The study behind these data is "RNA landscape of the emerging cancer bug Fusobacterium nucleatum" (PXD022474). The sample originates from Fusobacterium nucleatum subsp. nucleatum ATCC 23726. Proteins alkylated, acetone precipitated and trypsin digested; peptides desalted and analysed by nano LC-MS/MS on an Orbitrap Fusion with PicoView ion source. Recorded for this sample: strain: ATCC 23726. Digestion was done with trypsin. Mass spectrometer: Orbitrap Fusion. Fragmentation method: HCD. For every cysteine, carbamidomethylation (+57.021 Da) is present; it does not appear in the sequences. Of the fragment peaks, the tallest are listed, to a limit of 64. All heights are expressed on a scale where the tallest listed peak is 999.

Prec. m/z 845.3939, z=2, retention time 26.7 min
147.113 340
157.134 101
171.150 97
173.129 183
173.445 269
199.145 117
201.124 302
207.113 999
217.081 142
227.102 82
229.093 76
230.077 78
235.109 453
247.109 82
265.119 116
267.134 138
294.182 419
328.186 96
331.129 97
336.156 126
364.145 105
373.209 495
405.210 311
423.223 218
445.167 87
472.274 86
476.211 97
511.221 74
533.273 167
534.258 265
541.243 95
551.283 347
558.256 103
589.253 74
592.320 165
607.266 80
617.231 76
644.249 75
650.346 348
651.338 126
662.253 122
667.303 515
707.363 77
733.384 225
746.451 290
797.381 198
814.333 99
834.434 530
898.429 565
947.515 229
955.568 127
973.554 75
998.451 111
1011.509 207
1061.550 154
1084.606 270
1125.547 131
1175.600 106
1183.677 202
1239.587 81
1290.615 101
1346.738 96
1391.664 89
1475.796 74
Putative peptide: AYTDNNLTM(ox)VQEFK - 0.99
Modified residues: oxidation on M9; Monoisotopic mass: 1688.7716 Da; Bonds covered: 12 of 13; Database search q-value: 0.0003; Protein's organism: Fusobacterium nucleatum; Measured neutral mass: 1688.773 Da; Order taken from the database: A1-Y2
Matched peaks: 147.113 (y1), 207.113 (a2), 217.081 (int. TD), 229.093 (int. NN), 230.077 (int. DN), 235.109 (b2), 247.109 (int. M(ox)V), 265.119 (int. YT), 294.182 (y2), 336.156 (b3), 405.210 (y3-H2O), 423.223 (y3), 445.167 (int. TDNN), 533.273 (y4-H2O), 534.258 (y4-NH3), 551.283 (y4), 650.346 (y5), 662.253 (b6-NH3), 733.384 (y6-CH4SO), 797.381 (y6), 834.434 (y7-CH4SO), 898.429 (y7), 947.515 (y8-CH4SO), 1011.509 (y8), 1125.547 (y9), 1175.600 (y10-CH4SO), 1239.587 (y10)